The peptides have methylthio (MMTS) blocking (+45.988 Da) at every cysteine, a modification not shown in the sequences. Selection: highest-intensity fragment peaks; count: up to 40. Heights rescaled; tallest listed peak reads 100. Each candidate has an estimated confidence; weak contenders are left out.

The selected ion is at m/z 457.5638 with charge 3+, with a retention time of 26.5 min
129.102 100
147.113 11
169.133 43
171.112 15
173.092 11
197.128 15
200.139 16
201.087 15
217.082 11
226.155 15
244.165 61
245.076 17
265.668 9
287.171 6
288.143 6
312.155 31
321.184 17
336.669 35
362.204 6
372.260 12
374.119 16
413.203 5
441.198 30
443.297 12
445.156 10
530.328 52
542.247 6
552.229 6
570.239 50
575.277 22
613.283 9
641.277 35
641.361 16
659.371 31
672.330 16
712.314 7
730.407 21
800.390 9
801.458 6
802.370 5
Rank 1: PVDEEAAESAKPK
P(correct): 99%
Mods: none
Chemical formula: C58H95N15O23
Monoisotopic mass: 1369.6725 Da
Mass error: -2.2 ppm
Matched intensity: 85%
Observed mass: 1369.670 Da
Ion assignments: [(129.102, "y(1)-H2O"), (147.113, "y(1)"), (169.133, "a(2)"), (173.092, "internal EA-CO"), (197.128, "b(2)"), (200.139, "internal AK"), (201.087, "internal EA"), (217.082, "internal ES"), (226.155, "y(2)-H2O"), (244.165, "y(2)"), (245.076, "internal DE"), (265.668, "y(5)++"), (287.171, "internal SAK"), (312.155, "b(3)"), (321.184, "y(6)-H2O++"), (372.260, "y(3)"), (374.119, "internal DEE"), (413.203, "a(4)"), (441.198, "b(4)"), (443.297, "y(4)"), (445.156, "internal DEEA"), (530.328, "y(5)"), (542.247, "a(5)"), (552.229, "b(5)-H2O"), (570.239, "b(5)"), (613.283, "a(6)"), (641.277, "b(6)"), (641.361, "y(6)-H2O"), (659.371, "y(6)"), (712.314, "b(7)"), (730.407, "y(7)")]

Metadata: Sample species: Marchantia polymorpha. Cleavage enzyme: trypsin. How were the spectra acquired? On Orbitrap Exploris 480, using HCD.